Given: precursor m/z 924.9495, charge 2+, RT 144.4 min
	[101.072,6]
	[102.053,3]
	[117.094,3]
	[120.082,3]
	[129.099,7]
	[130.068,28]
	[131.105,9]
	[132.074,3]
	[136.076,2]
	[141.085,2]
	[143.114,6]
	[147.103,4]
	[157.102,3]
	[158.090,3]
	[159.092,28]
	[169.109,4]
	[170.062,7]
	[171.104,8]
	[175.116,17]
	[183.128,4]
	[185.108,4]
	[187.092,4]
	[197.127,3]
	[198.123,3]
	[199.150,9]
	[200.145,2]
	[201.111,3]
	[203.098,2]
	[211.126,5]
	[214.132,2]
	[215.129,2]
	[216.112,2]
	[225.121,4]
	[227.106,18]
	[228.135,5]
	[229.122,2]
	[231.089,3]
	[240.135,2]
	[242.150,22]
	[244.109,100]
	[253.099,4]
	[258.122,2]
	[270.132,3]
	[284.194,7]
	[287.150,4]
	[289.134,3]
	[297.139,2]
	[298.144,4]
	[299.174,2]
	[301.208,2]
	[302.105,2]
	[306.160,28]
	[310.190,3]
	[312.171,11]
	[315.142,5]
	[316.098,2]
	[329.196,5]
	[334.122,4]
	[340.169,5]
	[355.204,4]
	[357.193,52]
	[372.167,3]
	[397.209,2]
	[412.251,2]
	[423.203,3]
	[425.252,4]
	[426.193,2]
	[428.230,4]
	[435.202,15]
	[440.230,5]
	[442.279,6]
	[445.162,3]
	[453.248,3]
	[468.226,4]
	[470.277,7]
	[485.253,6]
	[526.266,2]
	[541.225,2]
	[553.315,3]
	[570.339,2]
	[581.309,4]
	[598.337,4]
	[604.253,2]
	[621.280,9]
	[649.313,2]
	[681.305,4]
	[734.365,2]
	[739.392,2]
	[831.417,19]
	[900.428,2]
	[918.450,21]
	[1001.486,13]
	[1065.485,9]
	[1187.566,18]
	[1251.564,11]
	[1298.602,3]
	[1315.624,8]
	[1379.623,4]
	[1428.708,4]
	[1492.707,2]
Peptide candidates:
1) WGILQWM[+15.9949]SPLWEMR (50%)
2) WGILQWM[+15.9949]SPIWEMR (50%)
Mass alone cannot separate the I and L versions.
Observed mass: 1847.884 Da
Annotation under the best match: Imm-Q at 101.072 | Imm-E at 102.053 | y1-NH3 at 158.090 | Imm-W at 159.092 | y1 at 175.116 | a2 at 216.112 | LQ internal at 242.150 | b2 at 244.109 | QW-CO internal at 287.150 | y2-NH3 at 289.134 | y2 at 306.160 | QW internal at 315.142 | a3 at 329.196 | WM[+15.9949] internal at 334.122 | b3 at 357.193 | LQW internal at 428.230 | y3 at 435.202 | a4 at 442.279 | b4 at 470.277 | PLWE internal at 526.266 | a5 at 570.339 | b5-NH3 at 581.309 | b5 at 598.337 | y4-NH3 at 604.253 | y4 at 621.280 | y10-H2O++ at 681.305 | y5 at 734.365 | y6 at 831.417 | y7 at 918.450 | y8-CH4SO at 1001.486 | y8 at 1065.485 | y9-CH4SO at 1187.566 | y9 at 1251.564 | y10-CH4SO at 1315.624 | y10 at 1379.623 | y11-CH4SO at 1428.708 | y11 at 1492.707

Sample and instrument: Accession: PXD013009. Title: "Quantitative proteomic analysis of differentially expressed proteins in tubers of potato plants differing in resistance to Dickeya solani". Species: Solanum tuberosum. Conditions of this sample: material: tuber tissue. The peptides result from digestion with trypsin. MS used: Q Exactive.